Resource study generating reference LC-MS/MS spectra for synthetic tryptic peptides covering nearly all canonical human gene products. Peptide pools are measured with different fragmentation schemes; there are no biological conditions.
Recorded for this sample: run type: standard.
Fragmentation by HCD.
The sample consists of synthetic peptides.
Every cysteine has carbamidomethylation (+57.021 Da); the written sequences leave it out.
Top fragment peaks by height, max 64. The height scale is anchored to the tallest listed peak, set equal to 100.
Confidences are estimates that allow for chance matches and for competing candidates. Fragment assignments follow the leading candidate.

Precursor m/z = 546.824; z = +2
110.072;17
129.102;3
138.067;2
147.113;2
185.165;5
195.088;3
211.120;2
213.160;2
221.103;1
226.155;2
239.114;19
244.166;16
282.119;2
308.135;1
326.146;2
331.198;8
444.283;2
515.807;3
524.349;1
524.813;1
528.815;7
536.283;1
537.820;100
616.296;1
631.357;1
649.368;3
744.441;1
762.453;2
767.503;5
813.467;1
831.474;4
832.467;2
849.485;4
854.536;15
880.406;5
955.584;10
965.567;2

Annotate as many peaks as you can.
imm. H 110.072; y1-H2O 129.102; y1 147.113; a2 211.120; b2-H2O 221.103; y2-H2O 226.155; b2 239.114; y2 244.166; b3-H2O 308.135; b3 326.146; y3 331.198; y4 444.283; int(PLIIS) 524.349; b5 536.283; precursor-H2O++ 537.820; b6-H2O 631.357; b6 649.368; b7-H2O 744.441; b7 762.453; y7 767.503; b8-H2O 831.474; b8 849.485; y8 854.536; y9 955.584

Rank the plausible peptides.
HTSPLIISPK [99%]

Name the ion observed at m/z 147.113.
What appears at m/z 147.113 is y1, namely the last residue (K), charge 1+.